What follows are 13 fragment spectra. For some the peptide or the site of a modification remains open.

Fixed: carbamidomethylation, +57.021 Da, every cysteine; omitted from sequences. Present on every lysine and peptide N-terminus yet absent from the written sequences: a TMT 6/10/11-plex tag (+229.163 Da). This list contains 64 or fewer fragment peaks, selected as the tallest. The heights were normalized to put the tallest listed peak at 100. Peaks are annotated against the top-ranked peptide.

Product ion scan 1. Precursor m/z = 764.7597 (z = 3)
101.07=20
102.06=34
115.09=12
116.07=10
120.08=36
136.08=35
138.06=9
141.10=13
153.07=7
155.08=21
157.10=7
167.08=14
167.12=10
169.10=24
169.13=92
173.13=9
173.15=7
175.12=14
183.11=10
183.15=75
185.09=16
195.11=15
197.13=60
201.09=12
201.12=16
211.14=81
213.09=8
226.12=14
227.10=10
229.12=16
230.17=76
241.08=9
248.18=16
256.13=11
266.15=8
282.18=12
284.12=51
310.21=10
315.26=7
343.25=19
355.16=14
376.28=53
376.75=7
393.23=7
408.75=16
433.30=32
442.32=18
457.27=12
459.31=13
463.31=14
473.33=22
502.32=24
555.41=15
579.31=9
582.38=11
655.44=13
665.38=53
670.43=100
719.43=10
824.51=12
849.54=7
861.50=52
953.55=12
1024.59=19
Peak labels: 376.28 = y1 +K | 433.30 = y2 +G | 343.25 = b1 +L | 442.32 = b2 +V | 555.41 = b3 +L | 670.43 = b4 +D | 824.51 = b6 +PG | 953.55 = b7 +E | 1024.59 = b8 +A | 502.32 = y3-H3PO4 | 665.38 = y4-H3PO4 | 861.50 = y6-H3PO4 | 315.26 = a1 | 282.18 = APL internal | 284.12 = PGE internal | 310.21 = PLV internal | 355.16 = PGEA internal | 102.06 = immonium E | 136.08 = immonium Y | 230.17 = tag ion
Putative peptide: LVLDPGEAPLVPVYS(+79.97)GK, 0.99
Formula: C98[13C]8H173N20[15N]2O31P; Calculated monoisotopic mass: 2291.2584 Da; Bond coverage: 9 of 16; Protein: NFATC2-interacting protein (NFATC2IP, Q8NCF5)

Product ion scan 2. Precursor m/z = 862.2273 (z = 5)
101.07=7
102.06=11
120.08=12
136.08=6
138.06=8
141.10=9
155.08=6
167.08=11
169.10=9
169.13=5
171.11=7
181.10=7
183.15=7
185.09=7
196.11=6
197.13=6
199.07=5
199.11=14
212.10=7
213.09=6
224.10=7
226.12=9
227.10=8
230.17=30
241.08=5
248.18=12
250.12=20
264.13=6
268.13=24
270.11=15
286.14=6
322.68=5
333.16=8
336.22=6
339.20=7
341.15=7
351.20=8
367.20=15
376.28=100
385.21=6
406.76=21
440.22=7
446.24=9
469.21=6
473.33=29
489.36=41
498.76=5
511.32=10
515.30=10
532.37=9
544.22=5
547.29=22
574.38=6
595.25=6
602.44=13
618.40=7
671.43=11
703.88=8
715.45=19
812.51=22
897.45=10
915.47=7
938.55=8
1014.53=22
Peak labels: none made
Putative peptide: none found

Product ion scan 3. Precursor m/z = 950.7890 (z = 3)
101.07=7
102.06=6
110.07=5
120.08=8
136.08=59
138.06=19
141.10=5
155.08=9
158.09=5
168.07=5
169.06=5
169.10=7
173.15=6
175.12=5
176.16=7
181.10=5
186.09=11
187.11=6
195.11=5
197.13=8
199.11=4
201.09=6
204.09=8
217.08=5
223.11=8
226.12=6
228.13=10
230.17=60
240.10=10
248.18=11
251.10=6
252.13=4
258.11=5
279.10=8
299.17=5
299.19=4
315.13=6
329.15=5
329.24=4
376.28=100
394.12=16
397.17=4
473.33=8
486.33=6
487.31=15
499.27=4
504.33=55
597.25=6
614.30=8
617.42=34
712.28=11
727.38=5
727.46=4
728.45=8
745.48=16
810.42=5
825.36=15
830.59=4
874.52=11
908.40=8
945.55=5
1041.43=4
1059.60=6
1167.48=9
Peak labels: 376.28 = y1 +K | 504.33 = y2 +Q | 617.42 = y3 +L | 745.48 = y4 +Q | 874.52 = y5 +E | 945.55 = y6 +A | 1059.60 = y7 +N | 397.17 = b1 +S(+79.97) | 597.25 = b3 +AE | 712.28 = b4 +D | 825.36 = b5 +L | 1041.43 = b7 +TD | 486.33 = y2-H2O | 487.31 = y2-NH3 | 727.46 = y4-H2O | 728.45 = y4-NH3 | 499.27 = b3-H3PO4 | 614.30 = b4-H3PO4 | 727.38 = b5-H3PO4 | 908.40 = b6-H2O | 1167.48 = b9-H2O | 158.09 = NA-CO internal | 186.09 = NA internal | 201.09 = AE internal | 217.08 = TD internal | 223.11 = SY-CO internal | 228.13 = LN internal | 240.10 = EQ-H2O internal | 251.10 = SY internal | 258.11 = EQ internal | 279.10 = YD internal | 299.17 = LNA internal | 315.13 = NAE internal | 329.15 = AEQ internal | 394.12 = YDD internal | 101.07 = immonium Q | 102.06 = immonium E | 136.08 = immonium Y | 230.17 = tag ion
Putative peptide: S(+79.97)AEDLTDGSYDDVLNAEQLQK selected as M+1, 0.99
Formula: C112[13C]8H192N27[15N]2O48P; Calculated monoisotopic mass: 2848.3421 Da; Bond coverage: 12 of 20

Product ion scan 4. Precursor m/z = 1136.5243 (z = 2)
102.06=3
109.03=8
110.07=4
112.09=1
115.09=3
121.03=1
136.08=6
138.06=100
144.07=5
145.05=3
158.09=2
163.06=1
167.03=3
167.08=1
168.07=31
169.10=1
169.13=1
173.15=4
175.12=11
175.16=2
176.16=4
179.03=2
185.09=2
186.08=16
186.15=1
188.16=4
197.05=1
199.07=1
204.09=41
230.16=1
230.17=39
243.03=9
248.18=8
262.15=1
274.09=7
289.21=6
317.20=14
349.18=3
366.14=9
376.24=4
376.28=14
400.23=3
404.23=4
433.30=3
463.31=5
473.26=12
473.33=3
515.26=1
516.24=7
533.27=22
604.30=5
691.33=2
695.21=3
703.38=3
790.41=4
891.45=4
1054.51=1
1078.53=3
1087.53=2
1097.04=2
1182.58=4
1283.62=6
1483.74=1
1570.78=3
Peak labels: 175.12 = y1 +R | 262.15 = y2 +S | 349.18 = y3 +S | 533.27 = y5 +PS | 703.38 = y7 +GI | 790.41 = y8 +S | 891.45 = y9 +T | 1054.51 = y10 +Y | 1182.58 = y12 +GA | 1283.62 = y13 +T | 1483.74 = y15 +SL | 1570.78 = y16 +S | 317.20 = b1 +S | 404.23 = b2 +S | 158.09 = y1-NH3 | 515.26 = y5-H2O | 516.24 = y5-NH3 | 473.26 = b3-H3PO4 | 604.30 = b4-H3PO4 | 691.33 = b5-H3PO4 | 289.21 = a1 | 376.24 = a2 | 1087.53 = precursor-H3PO4 2+ | 112.09 = immonium R-NH3 | 136.08 = immonium Y | 230.17 = tag ion
Putative peptide: SSS(+79.97)MSSLTGAYTSGIPSSSR, 0.90
Formula: C87[13C]4H152N24[15N]O38PS; Calculated monoisotopic mass: 2271.0293 Da; Bond coverage: 14 of 19; Protein: Nuclear envelope pore membrane protein POM 121C (POM121C, A8CG34)

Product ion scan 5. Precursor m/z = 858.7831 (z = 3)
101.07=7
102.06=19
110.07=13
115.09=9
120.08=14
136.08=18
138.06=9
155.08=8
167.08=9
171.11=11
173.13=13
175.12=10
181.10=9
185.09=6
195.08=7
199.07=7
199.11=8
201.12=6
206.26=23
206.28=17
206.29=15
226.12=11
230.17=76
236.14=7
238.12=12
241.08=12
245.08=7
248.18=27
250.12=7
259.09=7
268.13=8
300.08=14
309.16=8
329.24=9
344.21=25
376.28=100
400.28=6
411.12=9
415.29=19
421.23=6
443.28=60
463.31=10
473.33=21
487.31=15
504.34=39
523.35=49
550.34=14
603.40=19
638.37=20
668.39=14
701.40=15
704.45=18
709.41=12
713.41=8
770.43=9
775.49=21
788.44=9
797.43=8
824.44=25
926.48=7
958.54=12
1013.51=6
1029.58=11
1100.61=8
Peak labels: none made
Putative peptide: not identified

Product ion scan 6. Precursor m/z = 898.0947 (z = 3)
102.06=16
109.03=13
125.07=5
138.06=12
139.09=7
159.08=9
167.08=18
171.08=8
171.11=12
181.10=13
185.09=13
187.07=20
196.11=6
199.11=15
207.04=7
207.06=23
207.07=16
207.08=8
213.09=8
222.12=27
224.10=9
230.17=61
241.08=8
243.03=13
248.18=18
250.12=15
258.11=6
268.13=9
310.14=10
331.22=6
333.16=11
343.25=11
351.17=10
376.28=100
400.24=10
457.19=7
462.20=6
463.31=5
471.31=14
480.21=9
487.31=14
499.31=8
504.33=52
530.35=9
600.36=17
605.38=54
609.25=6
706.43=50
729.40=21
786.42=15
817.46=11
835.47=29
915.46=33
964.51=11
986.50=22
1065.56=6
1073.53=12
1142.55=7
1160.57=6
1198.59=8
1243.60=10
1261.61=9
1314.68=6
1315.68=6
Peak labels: none made
Putative peptide: not identified

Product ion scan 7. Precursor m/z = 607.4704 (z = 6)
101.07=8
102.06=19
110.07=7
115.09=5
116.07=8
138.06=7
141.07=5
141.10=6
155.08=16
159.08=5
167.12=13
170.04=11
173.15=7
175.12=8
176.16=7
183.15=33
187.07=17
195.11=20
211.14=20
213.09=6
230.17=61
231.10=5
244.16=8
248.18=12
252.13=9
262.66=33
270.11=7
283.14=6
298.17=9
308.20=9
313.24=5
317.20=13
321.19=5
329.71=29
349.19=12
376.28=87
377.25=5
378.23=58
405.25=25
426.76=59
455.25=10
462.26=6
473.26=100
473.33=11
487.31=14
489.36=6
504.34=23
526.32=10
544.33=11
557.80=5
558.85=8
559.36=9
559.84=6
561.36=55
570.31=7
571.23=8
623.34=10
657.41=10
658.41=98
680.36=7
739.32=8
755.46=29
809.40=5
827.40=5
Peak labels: none made
Putative peptide: no peptide assigned

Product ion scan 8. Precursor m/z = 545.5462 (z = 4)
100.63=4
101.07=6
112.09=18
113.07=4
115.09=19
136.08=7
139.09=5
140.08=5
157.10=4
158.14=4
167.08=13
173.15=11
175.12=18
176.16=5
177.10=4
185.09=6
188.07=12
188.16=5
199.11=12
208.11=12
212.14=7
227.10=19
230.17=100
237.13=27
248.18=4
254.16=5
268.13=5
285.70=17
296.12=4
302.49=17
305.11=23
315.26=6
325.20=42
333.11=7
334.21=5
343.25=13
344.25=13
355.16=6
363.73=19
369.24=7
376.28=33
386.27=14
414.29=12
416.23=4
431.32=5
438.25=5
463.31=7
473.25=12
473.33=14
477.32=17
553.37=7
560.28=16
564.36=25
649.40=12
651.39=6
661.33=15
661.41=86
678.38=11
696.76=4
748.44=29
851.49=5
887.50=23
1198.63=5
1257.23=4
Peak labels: 376.28 = y1 +K | 463.31 = y2 +S | 564.36 = y3 +T | 651.39 = y4 +S | 748.44 = y5 +P | 678.38 = y10 2+ | 343.25 = b1 +L | 414.29 = b2 +A | 285.70 = b3 2+ +R | 553.37 = b3-NH3 | 363.73 = b5-H3PO4 2+ | 315.26 = a1 | 355.16 = PEQ internal | 438.25 = PRPS internal | 101.07 = immonium Q | 112.09 = immonium R-NH3 | 230.17 = tag ion
Putative peptide: LARSS(+79.97)PEQPRPSTSK, 0.85 or LARS(+79.97)SPEQPRPSTSK, 0.10
These differ only in where the modification sits.
Formula: C84[13C]8H158N25[15N]2O31P; Calculated monoisotopic mass: 2178.1564 Da; Bond coverage: 9 of 14; Protein: Protein PML (PML, P29590)

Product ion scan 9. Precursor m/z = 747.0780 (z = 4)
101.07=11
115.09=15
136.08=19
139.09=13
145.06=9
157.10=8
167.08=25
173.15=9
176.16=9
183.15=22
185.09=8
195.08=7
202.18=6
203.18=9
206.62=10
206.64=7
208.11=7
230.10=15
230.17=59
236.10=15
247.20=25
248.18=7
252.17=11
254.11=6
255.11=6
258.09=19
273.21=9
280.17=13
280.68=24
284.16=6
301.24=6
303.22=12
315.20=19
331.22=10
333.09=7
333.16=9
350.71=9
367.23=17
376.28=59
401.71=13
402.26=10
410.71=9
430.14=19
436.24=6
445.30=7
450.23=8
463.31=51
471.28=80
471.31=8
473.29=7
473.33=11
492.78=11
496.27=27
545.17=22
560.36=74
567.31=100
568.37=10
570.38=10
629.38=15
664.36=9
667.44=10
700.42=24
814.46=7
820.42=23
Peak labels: none made
Putative peptide: no peptide assigned

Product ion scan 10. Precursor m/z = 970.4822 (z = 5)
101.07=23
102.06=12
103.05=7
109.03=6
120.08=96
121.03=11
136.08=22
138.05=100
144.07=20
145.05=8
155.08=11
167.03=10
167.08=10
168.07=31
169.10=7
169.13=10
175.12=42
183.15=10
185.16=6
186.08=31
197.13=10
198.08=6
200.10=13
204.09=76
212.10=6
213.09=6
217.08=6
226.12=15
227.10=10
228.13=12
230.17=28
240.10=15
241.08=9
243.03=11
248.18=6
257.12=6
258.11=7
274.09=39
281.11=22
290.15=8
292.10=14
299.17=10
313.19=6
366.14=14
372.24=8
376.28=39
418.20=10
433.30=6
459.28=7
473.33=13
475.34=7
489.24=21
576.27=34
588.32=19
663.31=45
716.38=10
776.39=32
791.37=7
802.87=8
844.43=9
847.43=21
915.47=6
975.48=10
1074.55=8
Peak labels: none made
Putative peptide: no peptide assigned

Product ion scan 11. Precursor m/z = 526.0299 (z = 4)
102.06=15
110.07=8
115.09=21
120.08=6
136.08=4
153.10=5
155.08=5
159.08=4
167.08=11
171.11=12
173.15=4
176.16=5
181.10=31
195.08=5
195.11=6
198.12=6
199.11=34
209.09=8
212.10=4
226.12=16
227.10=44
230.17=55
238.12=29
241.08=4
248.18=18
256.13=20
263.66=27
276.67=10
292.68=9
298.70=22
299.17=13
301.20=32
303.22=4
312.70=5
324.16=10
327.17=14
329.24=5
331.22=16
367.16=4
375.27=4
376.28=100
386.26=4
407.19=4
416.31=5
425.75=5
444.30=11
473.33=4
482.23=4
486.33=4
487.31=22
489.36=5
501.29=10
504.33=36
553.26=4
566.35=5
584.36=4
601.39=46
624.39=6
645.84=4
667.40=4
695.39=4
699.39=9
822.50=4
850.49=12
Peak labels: 376.28 = y1 +K | 504.33 = y2 +Q | 601.39 = y3 +P | 301.20 = y3 2+ | 331.22 = b1 +T | 444.30 = b2 +I | 486.33 = y2-H2O | 487.31 = y2-NH3 | 584.36 = y3-NH3 | 292.68 = y3-NH3 2+ | 624.39 = b4-H3PO4 | 850.49 = b6-H3PO4 | 303.22 = a1 | 416.31 = a2 | 226.12 = GAP internal | 238.12 = PTG-H2O internal | 256.13 = PTG internal | 324.16 = PPE internal | 327.17 = PTGA internal | 482.23 = PEPTG internal | 553.26 = PEPTGA internal | 102.06 = immonium E | 230.17 = tag ion
Putative peptide: TIT(+79.97)PPEPEPTGAPQK, 0.99
Formula: C85[13C]8H152N19[15N]2O31P; Calculated monoisotopic mass: 2100.0910 Da; Bond coverage: 5 of 14; Protein: Breast carcinoma-amplified sequence 1 (BCAS1, O75363)

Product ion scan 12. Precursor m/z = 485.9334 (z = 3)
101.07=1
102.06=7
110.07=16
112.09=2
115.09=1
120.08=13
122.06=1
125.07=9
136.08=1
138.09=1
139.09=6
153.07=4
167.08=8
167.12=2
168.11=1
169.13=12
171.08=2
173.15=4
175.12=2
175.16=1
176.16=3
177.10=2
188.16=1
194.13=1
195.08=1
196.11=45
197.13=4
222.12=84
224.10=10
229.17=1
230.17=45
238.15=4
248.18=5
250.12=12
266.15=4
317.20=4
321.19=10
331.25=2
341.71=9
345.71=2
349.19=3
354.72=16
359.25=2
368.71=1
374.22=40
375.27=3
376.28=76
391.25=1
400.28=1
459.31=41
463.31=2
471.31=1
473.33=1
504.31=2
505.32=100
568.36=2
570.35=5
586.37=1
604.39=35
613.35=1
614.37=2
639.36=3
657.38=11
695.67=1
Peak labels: 376.28 = y1 +K | 505.32 = y2 +E | 604.39 = y3 +V | 317.20 = b1 +S | 374.22 = b2 +G | 359.25 = y1-NH3 | 586.37 = y3-H2O | 570.35 = b4-H2O | 657.38 = b5-H3PO4 | 459.31 = a3 | 169.13 = PV-CO internal | 197.13 = PV internal | 102.06 = immonium E | 230.17 = tag ion
Putative peptide: SGITS(+79.97)PVEK, 0.70 or SGIT(+79.97)SPVEK, 0.25
These differ only in where the modification sits.
Protein: Histone-lysine N-methyltransferase 2D (KMT2D, O14686)

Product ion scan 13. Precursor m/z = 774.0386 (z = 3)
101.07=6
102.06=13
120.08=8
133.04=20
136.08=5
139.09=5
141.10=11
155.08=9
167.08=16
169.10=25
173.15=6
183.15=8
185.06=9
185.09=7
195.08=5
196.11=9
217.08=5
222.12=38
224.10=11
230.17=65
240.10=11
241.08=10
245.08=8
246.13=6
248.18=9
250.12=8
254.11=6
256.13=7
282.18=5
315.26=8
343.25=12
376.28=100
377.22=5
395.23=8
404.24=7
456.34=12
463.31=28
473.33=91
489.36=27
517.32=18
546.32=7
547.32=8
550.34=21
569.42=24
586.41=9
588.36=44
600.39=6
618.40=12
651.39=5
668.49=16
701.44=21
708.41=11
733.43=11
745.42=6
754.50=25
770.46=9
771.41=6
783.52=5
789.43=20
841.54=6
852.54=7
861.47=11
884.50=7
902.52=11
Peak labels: 376.28 = y1 +K | 489.36 = y2 +L | 618.40 = y3 +E | 733.43 = y4 +D | 404.24 = b2 +SS | 517.32 = b3 +L | 588.36 = b4 +A | 701.44 = b5 +L | 861.47 = b6 +C | 600.39 = y3-H2O | 102.06 = immonium E | 133.04 = immonium C(cam) | 230.17 = tag ion
Putative peptide: SSLALCLDS(+79.97)DSEDELK, 0.60 or SSLALCLDSDS(+79.97)EDELK, 0.35
These differ only in where the modification sits.
Protein: Ubiquitin carboxyl-terminal hydrolase 37 (USP37, Q86T82)

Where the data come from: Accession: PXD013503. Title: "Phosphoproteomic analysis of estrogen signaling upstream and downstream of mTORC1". Derived from Homo sapiens. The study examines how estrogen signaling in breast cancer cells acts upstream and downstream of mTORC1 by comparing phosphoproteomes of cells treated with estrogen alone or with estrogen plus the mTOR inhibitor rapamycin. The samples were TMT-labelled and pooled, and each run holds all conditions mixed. Run on Q Exactive.